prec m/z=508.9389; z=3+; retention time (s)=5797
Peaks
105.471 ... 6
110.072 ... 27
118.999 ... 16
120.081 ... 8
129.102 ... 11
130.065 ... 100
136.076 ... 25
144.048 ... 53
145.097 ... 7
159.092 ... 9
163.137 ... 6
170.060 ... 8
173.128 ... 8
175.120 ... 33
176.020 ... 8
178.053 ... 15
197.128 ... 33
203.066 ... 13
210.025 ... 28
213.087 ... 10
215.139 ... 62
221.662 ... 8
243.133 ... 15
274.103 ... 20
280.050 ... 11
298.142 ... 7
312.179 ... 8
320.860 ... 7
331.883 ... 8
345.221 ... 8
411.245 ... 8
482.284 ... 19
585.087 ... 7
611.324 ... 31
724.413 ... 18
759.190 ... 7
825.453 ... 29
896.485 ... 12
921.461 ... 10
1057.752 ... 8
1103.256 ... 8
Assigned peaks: 175.120: y1 +R, 312.179: y2 +H, 411.245: y3 +V, 482.284: y4 +A, 611.324: y5 +E, 724.413: y6 +L, 825.453: y7 +T, 896.485: y8 +A, 243.133: b2 +EL, 215.139: a2, 274.103: internal SDA, 110.072: imm. H
Match: ELLSDAATLEAVHR (99%)
Modified residues: none
Elemental formula: C65H109N19O23
Calculated mass: 1523.7944 Da
Error: +0.3 ppm
Matched intensity: 38%
Backbone bonds with an ion: 9 of 13
Taxon: Leishmania tarentolae
Observed mass: 1523.795 Da
Residues whose order the peaks leave open: E1-L2, L3-A6

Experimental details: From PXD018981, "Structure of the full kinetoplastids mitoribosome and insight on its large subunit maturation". Species listed for the study: Leishmania tarentolae and Trypanosoma cruzi cruzi. The proteins underwent trypsin digestion. The mass spectrometer used for acquisition was Q Exactive.